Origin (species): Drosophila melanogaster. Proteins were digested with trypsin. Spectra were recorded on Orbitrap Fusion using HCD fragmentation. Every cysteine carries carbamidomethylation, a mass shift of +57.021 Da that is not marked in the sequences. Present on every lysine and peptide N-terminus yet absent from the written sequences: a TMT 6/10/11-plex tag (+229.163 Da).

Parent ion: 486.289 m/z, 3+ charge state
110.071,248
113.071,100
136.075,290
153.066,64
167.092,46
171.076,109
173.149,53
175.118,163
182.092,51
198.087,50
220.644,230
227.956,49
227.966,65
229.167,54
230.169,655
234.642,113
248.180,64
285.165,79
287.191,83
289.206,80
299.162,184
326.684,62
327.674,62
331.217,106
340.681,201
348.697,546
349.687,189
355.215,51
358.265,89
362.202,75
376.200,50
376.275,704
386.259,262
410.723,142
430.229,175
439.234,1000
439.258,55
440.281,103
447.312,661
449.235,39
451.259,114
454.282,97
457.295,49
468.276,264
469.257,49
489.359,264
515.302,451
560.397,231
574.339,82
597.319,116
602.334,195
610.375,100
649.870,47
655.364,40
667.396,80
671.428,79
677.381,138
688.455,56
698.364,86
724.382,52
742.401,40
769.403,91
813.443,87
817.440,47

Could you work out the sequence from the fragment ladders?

The uncharged mass of the precursor at m/z 486.289 (3+) is 1455.845 Da.

y series (read from the C-terminus; start 19.018, water plus a proton):
y1 376.275: +357.257 = K(+229.16)
y2 489.359: +113.084 = L/I
y3 560.397: +71.038 = A
y4 688.455: +128.058 = Q
From the last y ion to the intact peptide (MH+): 768.40 = an unread stretch

For the b series, read from the N-terminus and start from a proton (1.007):
b1 331.217: +330.210 = T with the terminal +229.16
b2 468.276: +137.059 = H
b3 597.319: +129.043 = E
b4 698.364: +101.045 = T
b5 769.403: +71.039 = A

THETAQAIK, calculated mass 1455.845 Da, is the peptide that was matched. The masses do not tell L from I, so that choice is not read from the ladders.

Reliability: 99%
Explained peaks: y1+ at 376.275, y2+ at 489.359, y3+ at 560.397, y4+ at 688.455, b1+ at 331.217, b2+ at 468.276, b2++ at 234.642, b3+ at 597.319, b3++ at 299.162, b4+ at 698.364, b4++ at 349.687, b5+ at 769.403, b6++ at 449.235, y1-H2O+ at 358.265, y4-NH3+ at 671.428, b4-H2O++ at 340.681, b5-H2O++ at 376.200, a2+ at 440.281, imm. H at 110.071, tag ion at 230.169